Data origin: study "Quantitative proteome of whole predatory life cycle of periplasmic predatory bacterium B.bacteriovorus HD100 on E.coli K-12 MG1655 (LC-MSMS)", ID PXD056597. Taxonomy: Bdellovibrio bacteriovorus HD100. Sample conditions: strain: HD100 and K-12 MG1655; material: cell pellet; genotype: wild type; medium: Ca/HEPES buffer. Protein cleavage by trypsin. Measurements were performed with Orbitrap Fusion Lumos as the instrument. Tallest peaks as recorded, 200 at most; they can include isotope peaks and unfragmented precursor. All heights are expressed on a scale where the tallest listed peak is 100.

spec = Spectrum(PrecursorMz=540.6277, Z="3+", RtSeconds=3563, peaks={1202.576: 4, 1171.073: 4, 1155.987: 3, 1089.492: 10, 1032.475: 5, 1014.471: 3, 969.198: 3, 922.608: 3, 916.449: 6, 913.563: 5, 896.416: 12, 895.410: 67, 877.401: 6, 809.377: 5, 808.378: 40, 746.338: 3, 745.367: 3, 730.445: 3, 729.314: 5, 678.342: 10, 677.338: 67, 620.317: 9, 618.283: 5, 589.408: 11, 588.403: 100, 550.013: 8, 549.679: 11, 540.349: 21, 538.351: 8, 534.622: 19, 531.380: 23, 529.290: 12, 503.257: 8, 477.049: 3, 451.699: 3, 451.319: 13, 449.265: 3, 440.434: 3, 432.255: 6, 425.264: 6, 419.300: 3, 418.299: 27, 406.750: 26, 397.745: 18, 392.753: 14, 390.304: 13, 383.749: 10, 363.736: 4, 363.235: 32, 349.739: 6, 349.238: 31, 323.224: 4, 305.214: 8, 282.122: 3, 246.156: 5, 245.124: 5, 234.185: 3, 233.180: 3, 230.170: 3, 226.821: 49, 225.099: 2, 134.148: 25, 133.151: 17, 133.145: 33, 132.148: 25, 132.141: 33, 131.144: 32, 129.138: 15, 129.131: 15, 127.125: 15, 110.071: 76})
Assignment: (+304.21)-LLGHSMGGMVASR
ID confidence: 99%
Modified residues: a TMTpro tag on the N-terminus
Intensity explained: 76%
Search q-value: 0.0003
Taxon: Bdellovibrio bacteriovorus
Observed mass: 1618.861 Da
Order not fixed by the main ion series: V10-R13
Interpreted peaks:
432.255 → y4
620.317 → y6
677.338 → y7
808.378 → y8
895.410 → y9
1032.475 → y10
1089.492 → y11
1202.576 → y12
418.299 → b1
531.380 → b2
588.403 → b3
363.235 → b4^2+
406.750 → b5^2+
529.290 → b8^2+
245.124 → y2-17
877.401 → y9-18
397.745 → b5-18^2+
390.304 → a1
534.622 → precursor-18^3+
225.099 → HS internal
282.122 → GHS internal
110.071 → immonium H
305.214 → tag ion
127.125 → tag reporter
129.131 → tag reporter
129.138 → tag reporter
131.144 → tag reporter
132.141 → tag reporter
132.148 → tag reporter
133.145 → tag reporter
133.151 → tag reporter
134.148 → tag reporter
363.736 → b4^2+ M+1
419.300 → b1 M+1
589.408 → b3 M+1
678.342 → y7 M+1
809.377 → y8 M+1
896.416 → y9 M+1
Apparently also in the isolation window: (+304.21)-ALRPLPDK(+304.21)FHGLQDQEAR, charge 5, m/z 540.71; its peaks: y2 246.156, y4 503.257, y5 618.283, y6 746.338, y8 916.449